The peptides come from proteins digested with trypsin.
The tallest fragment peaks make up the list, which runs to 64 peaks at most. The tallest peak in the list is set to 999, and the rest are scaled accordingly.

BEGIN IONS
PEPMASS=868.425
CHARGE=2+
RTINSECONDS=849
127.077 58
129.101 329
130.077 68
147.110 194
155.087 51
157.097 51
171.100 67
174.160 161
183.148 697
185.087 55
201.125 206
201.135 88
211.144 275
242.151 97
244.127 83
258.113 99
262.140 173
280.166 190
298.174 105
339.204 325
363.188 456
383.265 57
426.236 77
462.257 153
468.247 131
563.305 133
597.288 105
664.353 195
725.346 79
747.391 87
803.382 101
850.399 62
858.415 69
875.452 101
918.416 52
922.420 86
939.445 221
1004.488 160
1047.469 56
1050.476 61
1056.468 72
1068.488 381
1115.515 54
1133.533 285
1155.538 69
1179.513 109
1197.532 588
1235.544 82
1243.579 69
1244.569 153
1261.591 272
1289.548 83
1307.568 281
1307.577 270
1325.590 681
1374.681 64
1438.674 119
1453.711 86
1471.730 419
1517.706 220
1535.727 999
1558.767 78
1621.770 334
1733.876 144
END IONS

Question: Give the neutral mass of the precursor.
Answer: 1734.835 Da; that is (m/z − 1.00728) times 2.

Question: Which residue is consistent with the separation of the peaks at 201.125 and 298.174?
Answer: A gap of 97.049 fits proline (P), residue mass 97.053.

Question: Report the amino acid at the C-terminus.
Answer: Lysine, symbol K.

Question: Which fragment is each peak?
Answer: 147.110 y1 +K, 262.140 y2 +D, 363.188 y3 +T, 462.257 y4 +V, 563.305 y5 +T, 664.353 y6 +T, 939.445 y8 +QM[Oxidation], 1068.488 y9 +E, 1197.532 y10 +E, 1325.590 y11 +Q, 1438.674 y12 +I, 1535.727 y13 +P, 201.125 b2 +IS, 298.174 b3 +P, 244.127 y2-18, 747.391 y7-64, 875.452 y8-64, 922.420 y8-17, 1004.488 y9-64, 1050.476 y9-18, 1133.533 y10-64, 1179.513 y10-18, 1261.591 y11-64, 1307.577 y11-18, 1374.681 y12-64, 1471.730 y13-64, 1517.706 y13-18, 1558.767 y14-64, 280.166 b3-18, 1155.538 b10-18, 183.148 int. PI-28, 211.144 int. PI, 242.151 int. IQ, 339.204 int. PIQ, 426.236 int. SPIQ, 468.247 int. PIQE, 597.288 int. PIQEE, 725.346 int. PIQEEQ

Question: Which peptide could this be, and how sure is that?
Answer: ISPIQEEQM[Oxidation]TTVTDK
Chance of being right: 99%
Other candidates: none

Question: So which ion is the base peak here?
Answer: Ion y13 is the peak at m/z 1535.727: the last 13 residues (PIQEEQMTTVTDK), charge 1+.

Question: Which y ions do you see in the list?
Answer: y1, y2, y3, y4, y5, y6, y8, y9, y10, y11, y12 and y13.